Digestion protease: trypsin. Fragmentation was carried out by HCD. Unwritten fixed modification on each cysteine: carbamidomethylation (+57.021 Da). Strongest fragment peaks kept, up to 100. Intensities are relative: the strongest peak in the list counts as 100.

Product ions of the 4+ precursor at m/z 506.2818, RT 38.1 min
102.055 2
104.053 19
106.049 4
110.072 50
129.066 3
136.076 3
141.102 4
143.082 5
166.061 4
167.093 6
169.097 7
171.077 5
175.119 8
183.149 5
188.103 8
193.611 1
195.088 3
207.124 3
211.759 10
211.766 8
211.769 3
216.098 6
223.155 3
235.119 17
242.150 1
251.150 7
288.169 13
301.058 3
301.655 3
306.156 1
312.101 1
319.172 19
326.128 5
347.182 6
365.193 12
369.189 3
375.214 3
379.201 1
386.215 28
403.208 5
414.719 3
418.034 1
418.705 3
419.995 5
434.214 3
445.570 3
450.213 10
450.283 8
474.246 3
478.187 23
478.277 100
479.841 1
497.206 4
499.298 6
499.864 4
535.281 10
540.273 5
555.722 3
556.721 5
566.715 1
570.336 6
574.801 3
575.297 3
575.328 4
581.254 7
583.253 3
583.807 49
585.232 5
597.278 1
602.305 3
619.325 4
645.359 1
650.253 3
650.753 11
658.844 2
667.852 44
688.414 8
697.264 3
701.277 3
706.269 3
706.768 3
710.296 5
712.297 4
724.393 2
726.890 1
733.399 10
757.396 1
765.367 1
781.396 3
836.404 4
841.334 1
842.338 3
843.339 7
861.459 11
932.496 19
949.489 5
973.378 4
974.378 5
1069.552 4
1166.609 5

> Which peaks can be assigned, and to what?
175.119 is y1 +R, 386.215 is y3 +PN, 193.611 is y3^2, 499.298 is y4 +I, 570.336 is y5 +A, 733.399 is y6 +Y, 861.459 is y7 +Q, 932.496 is y8 +A, 1069.552 is y9 +H, 535.281 is y9^2, 1166.609 is y10 +P, 583.807 is y10^2, 619.325 is y11^2 +A, 667.852 is y12^2 +P, 445.570 is y12^3, 724.393 is y13^2 +L, 251.150 is b2 +HI, 365.193 is b3 +N, 478.277 is b4 +L, 575.328 is b5 +P, 288.169 is b5^2, 688.414 is b6 +L, 645.359 is b12^2, 726.890 is b13^2 +Y, 369.189 is y3-17, 575.297 is y10-17^2, 347.182 is b3-18, 223.155 is a2, 450.283 is a4, 141.102 is internal-PA-28, 169.097 is internal-PA, 207.124 is internal-PH-28, 235.119 is internal-PH, 306.156 is internal-APH, 403.208 is internal-PAPH, 434.214 is internal-PHAQ, 474.246 is internal-PAPHA, 597.278 is internal-PHAQY, 602.305 is internal-PAPHAQ, 110.072 is Imm-H, 136.076 is Imm-Y

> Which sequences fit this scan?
{"HINLPLPAPHAQYAIPNR": "confident, 99%"}

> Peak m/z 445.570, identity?
m/z 445.570 is labelled y12^3, which refers to the last 12 residues (PAPHAQYAIPNR), charge 3+.

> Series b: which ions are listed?
b2, b3, b4, b5, b6, b12 and b13.

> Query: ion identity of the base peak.
m/z 478.277 is b4: the first 4 residues (HINL), charge 1+.